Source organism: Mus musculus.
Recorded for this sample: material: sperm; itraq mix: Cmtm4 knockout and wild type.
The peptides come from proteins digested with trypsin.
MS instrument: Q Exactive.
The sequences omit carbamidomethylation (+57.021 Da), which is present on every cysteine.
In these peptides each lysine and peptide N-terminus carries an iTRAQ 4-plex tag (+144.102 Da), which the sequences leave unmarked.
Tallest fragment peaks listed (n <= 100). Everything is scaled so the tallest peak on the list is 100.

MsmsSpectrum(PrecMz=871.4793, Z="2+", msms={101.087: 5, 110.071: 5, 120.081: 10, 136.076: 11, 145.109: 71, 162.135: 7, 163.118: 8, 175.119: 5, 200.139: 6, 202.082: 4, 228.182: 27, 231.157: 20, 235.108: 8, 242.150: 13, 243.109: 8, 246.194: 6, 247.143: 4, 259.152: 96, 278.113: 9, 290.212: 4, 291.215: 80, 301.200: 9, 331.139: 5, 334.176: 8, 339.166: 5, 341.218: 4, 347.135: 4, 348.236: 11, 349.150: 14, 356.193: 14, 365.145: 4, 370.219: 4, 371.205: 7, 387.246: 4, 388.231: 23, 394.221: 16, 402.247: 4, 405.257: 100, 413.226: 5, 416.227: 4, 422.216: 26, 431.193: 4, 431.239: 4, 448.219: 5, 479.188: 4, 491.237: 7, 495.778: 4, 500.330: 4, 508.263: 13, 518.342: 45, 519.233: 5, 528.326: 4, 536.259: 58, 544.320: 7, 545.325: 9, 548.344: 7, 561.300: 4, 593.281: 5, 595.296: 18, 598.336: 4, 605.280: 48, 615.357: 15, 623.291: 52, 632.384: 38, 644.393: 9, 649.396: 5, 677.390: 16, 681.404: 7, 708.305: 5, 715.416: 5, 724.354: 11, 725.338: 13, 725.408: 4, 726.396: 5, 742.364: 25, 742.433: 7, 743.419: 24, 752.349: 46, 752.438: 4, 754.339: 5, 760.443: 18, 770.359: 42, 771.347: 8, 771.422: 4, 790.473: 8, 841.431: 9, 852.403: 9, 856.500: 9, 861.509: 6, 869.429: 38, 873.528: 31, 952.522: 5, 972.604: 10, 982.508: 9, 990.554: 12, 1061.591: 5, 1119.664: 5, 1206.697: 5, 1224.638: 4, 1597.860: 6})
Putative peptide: NYNSFVLQNLNK
ID confidence: almost certain
PTMs: only the fixed ones | Molecular formula: C73[13C]6H124N20[15N]2O22 | Monoisotopic mass: 1740.9403 Da | Error: +2.2 ppm | Matched intensity: 77% | Backbone bonds with an ion: 11 of 11 | Taxon: Mus musculus | Neutral mass: 1740.944 Da | Residues whose order the peaks leave open: none
Fragment ions: 120.081 (Imm-F) | 136.076 (Imm-Y) | 145.109 (intact tag) | 202.082 (NS internal) | 231.157 (a1) | 235.108 (SF internal) | 242.150 (LQ internal) | 243.109 (QN internal) | 247.143 (FV internal) | 259.152 (b1) | 278.113 (YN internal) | 291.215 (y1) | 331.139 (NSF-H2O internal) | 334.176 (SFV internal) | 341.218 (VLQ internal) | 347.135 (YNS-H2O internal) | 349.150 (NSF internal) | 356.193 (LQN internal) | 365.145 (YNS internal) | 387.246 (y2-H2O) | 388.231 (y2-NH3) | 394.221 (a2) | 405.257 (y2) | 422.216 (b2) | 448.219 (NSFV internal) | 500.330 (y3-H2O) | 508.263 (a3) | 518.342 (y3) | 519.233 (b3-NH3) | 536.259 (b3) | 595.296 (a4) | 605.280 (b4-H2O) | 615.357 (y4-NH3) | 623.291 (b4) | 632.384 (y4) | 742.364 (a5) | 743.419 (y5-NH3) | 752.349 (b5-H2O) | 760.443 (y5) | 770.359 (b5) | 841.431 (a6) | 852.403 (b6-NH3) | 856.500 (y6-NH3) | 869.429 (b6) | 873.528 (y6) | 972.604 (y7) | 982.508 (b7) | 1119.664 (y8) | 1206.697 (y9)